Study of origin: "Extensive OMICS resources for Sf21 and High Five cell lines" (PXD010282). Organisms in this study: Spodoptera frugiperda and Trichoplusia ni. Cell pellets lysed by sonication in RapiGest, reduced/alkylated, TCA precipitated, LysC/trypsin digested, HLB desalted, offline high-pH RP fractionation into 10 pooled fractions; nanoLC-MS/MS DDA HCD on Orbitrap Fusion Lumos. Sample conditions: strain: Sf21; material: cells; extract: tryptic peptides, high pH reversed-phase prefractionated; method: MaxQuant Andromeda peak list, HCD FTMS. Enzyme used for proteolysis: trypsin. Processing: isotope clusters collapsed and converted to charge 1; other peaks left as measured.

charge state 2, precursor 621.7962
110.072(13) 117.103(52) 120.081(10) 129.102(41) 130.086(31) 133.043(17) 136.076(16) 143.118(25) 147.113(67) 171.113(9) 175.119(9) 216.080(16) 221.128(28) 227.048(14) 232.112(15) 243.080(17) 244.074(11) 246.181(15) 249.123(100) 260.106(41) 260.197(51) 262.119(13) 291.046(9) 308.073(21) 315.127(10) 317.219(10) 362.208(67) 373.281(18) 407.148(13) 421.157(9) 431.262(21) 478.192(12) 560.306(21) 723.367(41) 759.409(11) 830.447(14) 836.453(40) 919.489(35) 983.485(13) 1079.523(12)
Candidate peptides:
1) VC[+57.0215]M[+15.9949]LYENAVK, almost certain, 99%
Modifications: carbamidomethylation on C2 and oxidation on M3
Molecular formula: C53H87N13O17S2
Explained intensity: 46%
Bond coverage: 8 of 9
Neutral mass: 1241.578 Da
Annotated peaks: 129.102: y1-H2O; 130.086: y1-NH3; 133.043: immonium C(cam); 136.076: immonium Y; 147.113: y1; 232.112: a2; 246.181: y2; 260.106: b2; 317.219: y3; 421.157: int C[+57.0215]M[+15.9949]L; 431.262: y4; 478.192: int YENA; 560.306: y5; 723.367: y6; 836.453: y7; 919.489: y8-CH4SO; 983.485: y8; 1079.523: y9-CH4SO